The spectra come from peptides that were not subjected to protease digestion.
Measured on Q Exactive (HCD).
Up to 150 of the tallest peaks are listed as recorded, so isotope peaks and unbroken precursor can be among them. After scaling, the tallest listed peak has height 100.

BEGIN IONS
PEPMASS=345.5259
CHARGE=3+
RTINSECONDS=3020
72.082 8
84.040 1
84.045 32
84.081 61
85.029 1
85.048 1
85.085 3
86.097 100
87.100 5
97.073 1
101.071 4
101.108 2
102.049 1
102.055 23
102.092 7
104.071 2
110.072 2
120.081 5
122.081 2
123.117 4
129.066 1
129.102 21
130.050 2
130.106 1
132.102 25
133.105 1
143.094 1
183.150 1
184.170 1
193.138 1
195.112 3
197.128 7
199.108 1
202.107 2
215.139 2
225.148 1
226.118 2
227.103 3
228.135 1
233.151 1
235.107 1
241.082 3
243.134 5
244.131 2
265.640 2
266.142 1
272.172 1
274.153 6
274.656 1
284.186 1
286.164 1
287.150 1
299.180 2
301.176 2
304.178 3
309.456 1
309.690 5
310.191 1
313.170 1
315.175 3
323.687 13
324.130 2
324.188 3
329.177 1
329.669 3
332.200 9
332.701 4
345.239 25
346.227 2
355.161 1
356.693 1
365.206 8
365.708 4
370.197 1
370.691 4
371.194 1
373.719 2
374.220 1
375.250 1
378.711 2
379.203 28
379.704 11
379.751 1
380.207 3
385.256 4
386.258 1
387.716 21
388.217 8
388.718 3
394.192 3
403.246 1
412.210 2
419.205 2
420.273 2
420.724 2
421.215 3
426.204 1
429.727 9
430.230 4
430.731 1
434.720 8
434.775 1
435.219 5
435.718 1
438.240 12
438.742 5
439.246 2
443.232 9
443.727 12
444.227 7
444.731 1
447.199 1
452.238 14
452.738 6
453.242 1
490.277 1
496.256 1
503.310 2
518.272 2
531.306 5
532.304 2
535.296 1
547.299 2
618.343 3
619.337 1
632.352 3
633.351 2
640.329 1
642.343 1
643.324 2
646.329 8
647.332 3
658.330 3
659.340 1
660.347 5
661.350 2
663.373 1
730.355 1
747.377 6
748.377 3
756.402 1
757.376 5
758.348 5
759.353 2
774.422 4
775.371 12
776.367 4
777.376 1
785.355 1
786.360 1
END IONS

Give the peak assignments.
y1 = 132.10, b2 = 244.13, b4 = 547.30, b4²⁺ = 274.15, b5²⁺ = 323.69, b6 = 774.42, b6²⁺ = 387.72, b7²⁺ = 452.24, y2-H2O = 243.13, y3-H2O = 371.19, b2-H2O = 226.12, b2-NH3 = 227.10, b4-NH3²⁺ = 265.64, b5-NH3²⁺ = 315.18, b6-H2O²⁺ = 378.71, b6-NH3²⁺ = 379.20, b7-H2O²⁺ = 443.23, b7-NH3²⁺ = 443.73, a1 = 101.11, internal VQ = 228.14, internal FR = 304.18, internal FRV = 403.25, internal DFR = 419.21, internal DFRV = 518.27, internal FRVQ = 531.31, V immonium = 72.08, E-H2O immonium = 84.05, K-NH3 immonium = 84.08, L/I immonium = 86.10, Q immonium = 101.07, E immonium = 102.06, F immonium = 120.08, E-H2O immonium iso1 = 85.05, K-NH3 immonium iso1 = 85.09, L/I immonium iso1 = 87.10, y1 iso1 = 133.11, b4-NH3²⁺ iso1 = 266.14, b4²⁺ iso1 = 274.66, b5²⁺ iso1 = 324.19, b6-NH3²⁺ iso1 = 379.70, b6-NH3²⁺ iso2 = 380.21, b6²⁺ iso1 = 388.22, b6²⁺ iso2 = 388.72, b7-NH3²⁺ iso1 = 444.23, b7-NH3²⁺ iso2 = 444.73, b7²⁺ iso1 = 452.74, b7²⁺ iso2 = 453.24, internal FRVQ iso1 = 532.30

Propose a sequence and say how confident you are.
{"KDFRVQEL": "95%"}

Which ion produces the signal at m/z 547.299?
The m/z 547.299 peak is b4, meaning the first 4 residues (KDFR), charge 1+.

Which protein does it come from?
Nuclear transcription factor Y subunit gamma (NFYC, Q13952), residues 36 to 43.